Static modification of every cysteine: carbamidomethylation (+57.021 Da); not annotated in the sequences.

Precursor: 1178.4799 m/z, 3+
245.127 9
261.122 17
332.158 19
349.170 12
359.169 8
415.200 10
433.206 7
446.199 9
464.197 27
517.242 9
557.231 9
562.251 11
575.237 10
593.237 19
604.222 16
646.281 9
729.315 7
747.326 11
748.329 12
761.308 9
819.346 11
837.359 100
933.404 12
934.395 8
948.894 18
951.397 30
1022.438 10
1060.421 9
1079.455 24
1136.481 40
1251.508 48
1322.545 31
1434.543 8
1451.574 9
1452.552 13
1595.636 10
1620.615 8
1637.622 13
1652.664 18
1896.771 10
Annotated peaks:
mz,ion
349.170,y3 +DSK
464.197,y4 +D
593.237,y5 +E
837.359,y7 +PF
951.397,y8 +N
1022.438,y9 +A
1079.455,y10 +G
1136.481,y11 +G
1251.508,y12 +N[+0.9840]
1322.545,y13 +A
1451.574,y14 +E
1595.636,y16 +GS
1652.664,y17 +G
1896.771,y19 +PF
948.894,y19^2
446.199,b4
517.242,b5 +A
747.326,b7 +TE
933.404,b8 +W
1637.622,b15
819.346,y7-18
729.315,b7-18
1620.615,b15-17
245.127,internal PF
261.122,internal PY
332.158,internal PYA
359.169,internal NPF
433.206,internal PYAT
562.251,internal PYATE
604.222,internal PFEDD
748.329,internal PYATEW
Proposed sequence: GQPYATEWSDDESGNPFGGSEAN[+0.9840]GGANPFEDDSK
ID confidence: confident
Molecular formula: C149H205N39O62 | Calculated monoisotopic mass: 3532.4087 Da | Matched intensity: 87% | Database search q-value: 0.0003 | Source protein: Protein kinase C and casein kinase substrate in neurons protein 1 (PACSIN1, G7MRS0) | Order not shown by the fragments: G1-Y4, T6-E7, S9-N15, P16-F17, G19-S20, P28-F29, D32-K34

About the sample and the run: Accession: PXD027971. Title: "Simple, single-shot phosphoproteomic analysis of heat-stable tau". Species in the dataset: Macaca mulatta and Rattus norvegicus. The sample: material: dorsolateral prefrontal cortex; time: 15.5 years of age; age group: young; extract: heat-stable fraction, TiO2 phosphopeptide enrichment. Proteolysis: trypsin. Spectra were acquired on Q Exactive.